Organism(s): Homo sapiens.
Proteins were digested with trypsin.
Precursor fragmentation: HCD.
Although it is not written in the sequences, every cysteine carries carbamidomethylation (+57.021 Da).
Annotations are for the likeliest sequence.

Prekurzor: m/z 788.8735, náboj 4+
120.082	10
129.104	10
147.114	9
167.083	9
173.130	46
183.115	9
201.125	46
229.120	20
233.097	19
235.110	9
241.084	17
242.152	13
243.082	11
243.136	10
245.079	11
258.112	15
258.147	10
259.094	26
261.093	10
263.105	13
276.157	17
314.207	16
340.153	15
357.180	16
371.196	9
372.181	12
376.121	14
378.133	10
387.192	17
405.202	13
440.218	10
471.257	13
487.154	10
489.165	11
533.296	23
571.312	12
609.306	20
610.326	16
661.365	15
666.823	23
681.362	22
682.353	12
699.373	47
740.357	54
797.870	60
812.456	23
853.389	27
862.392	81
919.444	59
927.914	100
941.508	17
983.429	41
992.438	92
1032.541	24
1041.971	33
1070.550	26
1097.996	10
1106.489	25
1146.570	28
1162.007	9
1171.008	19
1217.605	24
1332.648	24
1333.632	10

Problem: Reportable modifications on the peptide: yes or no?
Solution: No, none to report.

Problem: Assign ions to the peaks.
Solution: 147.114 = y1+ +K; 276.157 = y2+ +E; 405.202 = y3+ +E; 533.296 = y4+ +K; 661.365 = y5+ +Q; 919.444 = y7+ +EE; 1032.541 = y8+ +I; 1146.570 = y9+ +N; 1217.605 = y10+ +A; 609.306 = y10++; 1332.648 = y11+ +D; 666.823 = y11++; 740.357 = y12++ +F; 797.870 = y13++ +D; 862.392 = y14++ +E; 927.914 = y15++ +M; 992.438 = y16++ +E; 1041.971 = y17++ +V; 1106.489 = y18++ +E; 1171.008 = y19++ +E; 201.125 = b2+ +SL; 314.207 = b3+ +L; 699.373 = b7+; 812.456 = b8+ +I; 941.508 = b9+ +E; 1070.550 = b10+ +E; 129.104 = y1-H2O+; 258.147 = y2-H2O+; 387.192 = y3-H2O+; 853.389 = y14-H2O++; 983.429 = y16-H2O++; 1162.007 = y19-H2O++; 183.115 = b2-H2O+; 610.326 = b6-H2O+; 681.362 = b7-H2O+; 682.353 = b7-NH3+; 173.130 = a2+; 229.120 = EV internal; 233.097 = EM-CO internal; 235.110 = DF-CO internal; 241.084 = EE-H2O internal; 242.152 = LQ internal; 243.082 = EM-H2O internal; 243.136 = IE internal; 245.079 = ED internal; 258.112 = EQ internal; 259.094 = EE internal; 261.093 = EM internal; 263.105 = DF internal; 357.180 = LQD internal; 371.196 = DAAI internal; 372.181 = IEE internal; 376.121 = MED internal; 378.133 = DFD internal; 120.082 = immonium F

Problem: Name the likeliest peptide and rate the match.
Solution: SLLQDAAIEEVEMEDFDANIEEQKEEK 99%

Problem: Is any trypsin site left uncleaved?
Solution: 1 skipped, after K24.

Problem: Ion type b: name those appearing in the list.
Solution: b2, b3, b7, b8, b9 and b10.

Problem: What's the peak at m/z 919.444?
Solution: m/z 919.444 is identified as y7+, representing the last 7 residues (EEQKEEK), charge 1+.

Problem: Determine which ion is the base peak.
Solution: m/z 927.914 represents y15++, namely the last 15 residues (MEDFDANIEEQKEEK), charge 2+.